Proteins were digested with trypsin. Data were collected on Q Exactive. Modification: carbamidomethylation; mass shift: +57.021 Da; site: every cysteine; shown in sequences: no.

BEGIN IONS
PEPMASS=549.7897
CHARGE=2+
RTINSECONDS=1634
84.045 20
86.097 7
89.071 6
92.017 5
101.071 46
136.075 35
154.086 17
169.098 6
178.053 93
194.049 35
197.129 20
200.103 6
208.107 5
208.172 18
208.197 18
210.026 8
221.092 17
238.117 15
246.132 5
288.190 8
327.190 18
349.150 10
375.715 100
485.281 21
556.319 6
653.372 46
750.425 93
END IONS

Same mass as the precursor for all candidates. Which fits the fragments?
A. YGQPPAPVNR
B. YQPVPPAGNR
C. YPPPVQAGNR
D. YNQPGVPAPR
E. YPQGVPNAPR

Option: A; peptide: YGQPPAPVNR.

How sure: near certain
Fragment ions:
84.045	immonium Q-NH3
101.071	immonium Q
136.075	immonium Y
169.098	int PA
197.129	int PV
221.092	b2
327.190	y6++
349.150	b3
375.715	y7++
485.281	y4
556.319	y5
653.372	y6
750.425	y7